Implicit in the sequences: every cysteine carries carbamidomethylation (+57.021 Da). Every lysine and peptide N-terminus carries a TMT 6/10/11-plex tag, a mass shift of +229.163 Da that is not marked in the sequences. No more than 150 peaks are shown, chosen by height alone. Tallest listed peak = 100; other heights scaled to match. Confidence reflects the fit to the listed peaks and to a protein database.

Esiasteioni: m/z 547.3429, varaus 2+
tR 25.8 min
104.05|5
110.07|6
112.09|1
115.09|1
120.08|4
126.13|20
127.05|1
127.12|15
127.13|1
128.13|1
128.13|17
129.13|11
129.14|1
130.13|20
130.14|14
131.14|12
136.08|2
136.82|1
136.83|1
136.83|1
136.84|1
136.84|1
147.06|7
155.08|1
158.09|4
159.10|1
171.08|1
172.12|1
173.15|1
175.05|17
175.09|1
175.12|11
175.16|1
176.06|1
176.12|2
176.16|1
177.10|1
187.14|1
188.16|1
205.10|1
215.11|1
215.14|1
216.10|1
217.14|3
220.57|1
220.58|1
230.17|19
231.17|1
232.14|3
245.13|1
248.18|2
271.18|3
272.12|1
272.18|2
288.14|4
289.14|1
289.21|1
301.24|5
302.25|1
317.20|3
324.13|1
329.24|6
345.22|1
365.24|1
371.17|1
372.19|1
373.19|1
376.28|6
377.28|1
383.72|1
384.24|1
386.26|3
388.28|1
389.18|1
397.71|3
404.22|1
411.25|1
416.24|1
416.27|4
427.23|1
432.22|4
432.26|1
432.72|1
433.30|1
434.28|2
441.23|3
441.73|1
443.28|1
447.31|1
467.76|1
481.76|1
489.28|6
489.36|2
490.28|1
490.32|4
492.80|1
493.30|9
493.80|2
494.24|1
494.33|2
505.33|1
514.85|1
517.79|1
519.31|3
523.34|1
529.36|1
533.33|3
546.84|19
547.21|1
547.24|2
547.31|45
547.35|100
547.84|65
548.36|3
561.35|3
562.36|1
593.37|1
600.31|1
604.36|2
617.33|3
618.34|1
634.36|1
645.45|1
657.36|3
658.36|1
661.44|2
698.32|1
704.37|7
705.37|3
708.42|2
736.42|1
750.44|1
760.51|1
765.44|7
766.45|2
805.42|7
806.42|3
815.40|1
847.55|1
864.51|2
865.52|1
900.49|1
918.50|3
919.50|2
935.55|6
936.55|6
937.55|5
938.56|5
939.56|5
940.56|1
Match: VGFAGGK, 0.99
PTMs: only the fixed ones
Molecular formula: C45[13C]8H86N10[15N]2O12
Calculated mass: 1092.6697 Da
Share of listed intensity explained: 29%
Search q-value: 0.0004
Matched peaks:
126.13 → reporter ion
130.13 → reporter ion
230.17 → cleaved tag
128.13 → reporter ion
127.12 → reporter ion
130.14 → reporter ion
131.14 → reporter ion
129.13 → reporter ion
765.44 → y_6
376.28 → y_1
329.24 → b_1
301.24 → a_1
120.08 → imm. F
416.27 → y_2-NH3
490.32 → y_3
561.35 → y_4
533.33 → b_3
386.26 → b_2
766.45 → y_6 isotope
604.36 → b_4
708.42 → y_5
505.33 → a_3
377.28 → y_1 isotope
129.14 → reporter ion
127.13 → reporter ion
128.13 → reporter ion
231.17 → cleaved tag isotope
433.30 → y_2
562.36 → y_4 isotope
302.25 → a_1 isotope

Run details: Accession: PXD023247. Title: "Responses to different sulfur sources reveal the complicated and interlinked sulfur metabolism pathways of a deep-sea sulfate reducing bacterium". Organism: Oceanidesulfovibrio marinus. The sample: run type: fraction series; strain: CS1; material: cells. The digestion used trypsin. These are HCD spectra acquired on Q Exactive Plus.